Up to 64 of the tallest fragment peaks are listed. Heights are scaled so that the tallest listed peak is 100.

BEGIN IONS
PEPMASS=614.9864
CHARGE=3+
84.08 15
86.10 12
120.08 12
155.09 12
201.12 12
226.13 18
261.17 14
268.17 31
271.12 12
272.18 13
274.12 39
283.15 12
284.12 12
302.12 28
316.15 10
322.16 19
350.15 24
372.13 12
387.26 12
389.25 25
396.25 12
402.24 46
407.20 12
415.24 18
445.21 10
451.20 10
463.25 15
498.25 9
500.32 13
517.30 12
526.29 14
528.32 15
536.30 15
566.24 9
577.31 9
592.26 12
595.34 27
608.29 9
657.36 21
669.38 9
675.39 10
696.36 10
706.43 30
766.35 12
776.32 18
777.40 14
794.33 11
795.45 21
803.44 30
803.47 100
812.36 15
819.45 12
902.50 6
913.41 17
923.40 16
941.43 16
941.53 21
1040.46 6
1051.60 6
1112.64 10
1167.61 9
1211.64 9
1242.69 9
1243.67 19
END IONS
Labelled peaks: 536.30 y4, 706.43 y6, 803.47 y7, 402.24 y7++, 350.15 b2, 812.36 b6, 1040.46 b8, 923.40 b7-H2O, 322.16 a2, 528.32 PGLFI internal, 657.36 PGLFIE internal, 86.10 imm. L/I
Top candidate: YWLFSDEVPGLFIEK
Confidence in the match: 0.90
Formula: C91H127N17O24; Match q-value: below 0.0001

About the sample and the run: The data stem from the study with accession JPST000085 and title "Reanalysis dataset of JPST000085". Sampled organism(s): Homo sapiens. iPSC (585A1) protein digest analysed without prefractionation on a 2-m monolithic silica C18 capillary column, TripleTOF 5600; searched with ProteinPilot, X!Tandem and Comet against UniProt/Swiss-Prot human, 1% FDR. Recorded for this sample: strain: 585A1 induced pluripotent stem cell line; material: cells. The enzyme used for digestion was trypsin. MS/MS acquired on TripleTOF 5600.